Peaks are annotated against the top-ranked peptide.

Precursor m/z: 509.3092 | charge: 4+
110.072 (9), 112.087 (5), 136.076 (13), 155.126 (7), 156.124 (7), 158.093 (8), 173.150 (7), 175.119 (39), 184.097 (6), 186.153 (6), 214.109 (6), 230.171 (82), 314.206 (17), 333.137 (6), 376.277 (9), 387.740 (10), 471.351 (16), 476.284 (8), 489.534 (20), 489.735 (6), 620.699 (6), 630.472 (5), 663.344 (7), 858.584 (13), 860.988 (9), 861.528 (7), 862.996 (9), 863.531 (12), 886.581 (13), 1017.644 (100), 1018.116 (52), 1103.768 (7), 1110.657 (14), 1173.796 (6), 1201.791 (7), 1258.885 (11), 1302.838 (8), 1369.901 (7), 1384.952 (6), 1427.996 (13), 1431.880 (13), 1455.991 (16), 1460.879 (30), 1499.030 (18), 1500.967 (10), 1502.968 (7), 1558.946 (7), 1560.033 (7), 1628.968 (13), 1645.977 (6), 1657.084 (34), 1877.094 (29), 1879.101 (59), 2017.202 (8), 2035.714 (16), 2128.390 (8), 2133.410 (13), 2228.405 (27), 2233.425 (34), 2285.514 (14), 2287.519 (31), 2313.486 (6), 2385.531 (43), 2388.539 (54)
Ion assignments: 175.119 y1 +R, 476.284 y4 +STL, 1201.791 b4, 1558.946 b7 +EEV, 1645.977 b8 +S, 158.093 y1-NH3, 1173.796 a4, 112.087 imm(R-NH3), 230.171 whole tag
Proposed peptide: [+229.1629]-K[+229.1629]K[+229.1629]QEEEVSTLR - probable, 90%
Mods: a TMT 6/10/11-plex tag on the N-terminus, a TMT 6/10/11-plex tag on K1 and a TMT 6/10/11-plex tag on K2 | Elemental formula: C80[13C]12H159N20[15N]3O27 | Mass error: -0.6 ppm | Intensity explained: 15% | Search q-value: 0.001 | Measured neutral mass: 2033.208 Da

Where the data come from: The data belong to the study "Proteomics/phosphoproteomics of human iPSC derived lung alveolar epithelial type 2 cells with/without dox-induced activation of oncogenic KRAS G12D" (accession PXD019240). Species of origin: Homo sapiens. Sample details: strain: iPSC line with NKX2-1 GFP and SFTPC tdTomato reporters; material: iPSC-derived alveolar epithelial type 2 cells; genotype: doxycycline-inducible KRAS G12D in AAVS1; extract: whole proteome; tmt mix: doxycycline vs vehicle. Digestion: trypsin. The spectra were recorded on Q Exactive HF-X. Where isotope peaks gave a fragment's charge, it was converted to its singly charged m/z.